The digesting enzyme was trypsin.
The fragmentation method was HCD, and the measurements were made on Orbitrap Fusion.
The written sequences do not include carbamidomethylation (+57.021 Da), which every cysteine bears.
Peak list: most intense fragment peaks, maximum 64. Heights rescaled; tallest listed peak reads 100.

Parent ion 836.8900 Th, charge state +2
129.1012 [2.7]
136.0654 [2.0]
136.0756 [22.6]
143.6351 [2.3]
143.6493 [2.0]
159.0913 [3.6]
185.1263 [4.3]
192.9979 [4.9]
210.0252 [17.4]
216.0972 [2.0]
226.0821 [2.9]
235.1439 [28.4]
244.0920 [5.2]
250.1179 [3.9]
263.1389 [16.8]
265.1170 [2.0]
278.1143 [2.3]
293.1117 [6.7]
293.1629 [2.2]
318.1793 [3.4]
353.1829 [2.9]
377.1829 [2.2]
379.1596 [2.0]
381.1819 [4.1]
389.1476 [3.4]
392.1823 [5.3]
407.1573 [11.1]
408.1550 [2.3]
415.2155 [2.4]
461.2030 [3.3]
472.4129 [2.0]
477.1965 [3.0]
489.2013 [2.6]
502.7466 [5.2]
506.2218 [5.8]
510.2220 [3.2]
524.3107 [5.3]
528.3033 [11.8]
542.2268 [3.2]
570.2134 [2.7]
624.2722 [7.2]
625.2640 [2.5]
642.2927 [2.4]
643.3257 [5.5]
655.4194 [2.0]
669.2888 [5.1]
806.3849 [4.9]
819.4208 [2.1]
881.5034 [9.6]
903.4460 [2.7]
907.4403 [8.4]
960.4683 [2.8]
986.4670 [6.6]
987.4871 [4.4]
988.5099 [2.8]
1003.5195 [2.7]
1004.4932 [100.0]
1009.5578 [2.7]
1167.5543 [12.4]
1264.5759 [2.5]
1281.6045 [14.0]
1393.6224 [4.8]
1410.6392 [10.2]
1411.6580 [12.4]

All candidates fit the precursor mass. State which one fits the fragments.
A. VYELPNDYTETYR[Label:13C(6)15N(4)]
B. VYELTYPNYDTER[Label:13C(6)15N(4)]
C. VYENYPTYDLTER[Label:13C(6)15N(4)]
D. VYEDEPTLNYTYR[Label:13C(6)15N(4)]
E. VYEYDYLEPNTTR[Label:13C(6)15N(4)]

C

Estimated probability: 0.99
Peak assignments: y8 at 1004.4932, a2 at 235.1439, Imm-Y at 136.0756, b2 at 263.1389, y10 at 1281.6045, y9 at 1167.5543, y4 at 528.3033, int. YEN at 407.1573, y11 at 1410.6392, y7 at 907.4403, int. YE at 293.1117, y8-H2O at 986.4670, b4 at 506.2218, y5 at 643.3257, b3 at 392.1823, y8 2+ at 502.7466, int. EN at 244.0920, b5 at 669.2888, y6 at 806.3849, y11-NH3 at 1393.6224, y1 at 185.1263, int. NY-CO at 250.1179, int. YEN-H2O at 389.1476, int. PTYD at 477.1965, int. EN-H2O at 226.0821, b4-NH3 at 489.2013, y10-NH3 at 1264.5759, y3 at 415.2155, int. NY at 278.1143, int. EN-CO at 216.0972, int. TY at 265.1170